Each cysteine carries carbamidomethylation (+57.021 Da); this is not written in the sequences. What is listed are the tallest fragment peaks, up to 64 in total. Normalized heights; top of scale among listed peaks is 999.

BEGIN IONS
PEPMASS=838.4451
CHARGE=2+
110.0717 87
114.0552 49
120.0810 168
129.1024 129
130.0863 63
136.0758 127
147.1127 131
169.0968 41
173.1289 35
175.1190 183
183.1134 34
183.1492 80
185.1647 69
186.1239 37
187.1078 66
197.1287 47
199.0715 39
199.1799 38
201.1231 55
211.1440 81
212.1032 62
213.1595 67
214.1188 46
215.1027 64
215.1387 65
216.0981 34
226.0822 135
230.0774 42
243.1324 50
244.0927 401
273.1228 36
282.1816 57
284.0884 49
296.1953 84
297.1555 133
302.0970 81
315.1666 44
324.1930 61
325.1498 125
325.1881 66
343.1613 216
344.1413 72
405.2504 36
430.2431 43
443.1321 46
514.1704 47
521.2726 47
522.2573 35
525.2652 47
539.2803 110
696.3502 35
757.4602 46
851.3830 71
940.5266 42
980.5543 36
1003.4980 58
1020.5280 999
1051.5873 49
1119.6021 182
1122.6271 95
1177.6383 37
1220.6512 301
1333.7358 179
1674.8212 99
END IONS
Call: ENVLTVPNILCFTR
How sure: almost certain, 99%
Modified residues: only the fixed ones; Molecular formula: C74H122N20O22S; Calculated monoisotopic mass: 1674.8763 Da; Error: -0.4 ppm; Share of listed intensity explained: 61%; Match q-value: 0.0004; Order not shown by the fragments: E1-N2, P7-I9, L10-T13
Annotated peaks:
imm F	120.0810
internal-TV-CO	173.1289
y1	175.1190
internal-TV-H2O	183.1134
internal-VL-CO	185.1647
internal-NV-CO	186.1239
internal-VP	197.1287
internal-TV	201.1231
internal-PN	212.1032
internal-VL	213.1595
internal-NV	214.1188
internal-LT	215.1387
a2	216.0981
b2-H2O	226.0822
b2	244.0927
a3	315.1666
b3-H2O	325.1498
internal-PNI	325.1881
b3	343.1613
b5-H2O	539.2803
y5	696.3502
b9	980.5543
y8-NH3	1003.4980
y8	1020.5280
y9	1119.6021
y10	1220.6512
y11	1333.7358

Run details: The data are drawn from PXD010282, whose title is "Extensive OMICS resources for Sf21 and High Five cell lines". The study covers Spodoptera frugiperda and Trichoplusia ni. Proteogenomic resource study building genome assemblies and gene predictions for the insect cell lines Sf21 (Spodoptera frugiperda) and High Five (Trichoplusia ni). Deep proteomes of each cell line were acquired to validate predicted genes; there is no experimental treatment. Conditions of this sample: strain: Sf21; material: cells; extract: tryptic peptides, high pH reversed-phase prefractionated; method: MaxQuant Andromeda peak list, HCD FTMS. Digestion protease: trypsin. Where isotope peaks gave a fragment's charge, it was converted to its singly charged m/z.